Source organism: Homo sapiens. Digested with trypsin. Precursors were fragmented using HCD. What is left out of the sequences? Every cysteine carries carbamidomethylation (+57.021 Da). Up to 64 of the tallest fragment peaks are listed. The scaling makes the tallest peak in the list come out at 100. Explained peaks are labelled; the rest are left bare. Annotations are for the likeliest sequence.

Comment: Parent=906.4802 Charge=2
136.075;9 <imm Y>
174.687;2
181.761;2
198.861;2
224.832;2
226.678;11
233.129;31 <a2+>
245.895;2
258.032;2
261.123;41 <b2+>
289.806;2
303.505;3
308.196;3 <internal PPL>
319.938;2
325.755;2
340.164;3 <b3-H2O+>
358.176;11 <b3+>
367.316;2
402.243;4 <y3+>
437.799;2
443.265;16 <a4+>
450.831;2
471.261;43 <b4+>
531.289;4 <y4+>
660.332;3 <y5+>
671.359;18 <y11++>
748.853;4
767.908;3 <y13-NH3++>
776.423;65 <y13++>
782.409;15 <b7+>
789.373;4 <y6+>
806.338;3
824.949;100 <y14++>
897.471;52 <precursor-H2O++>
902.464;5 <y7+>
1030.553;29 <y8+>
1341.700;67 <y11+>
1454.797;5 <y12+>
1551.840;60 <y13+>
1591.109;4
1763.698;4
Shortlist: {"YPPLPVDKLEEEINR": 0.99}
PTMs: none | Elemental formula: C82H130N20O26 | Matched intensity: 92% | Bonds covered: 10 of 14 | Neutral mass: 1810.946 Da | Order not fixed by the main ion series: P5-D7, I13-R15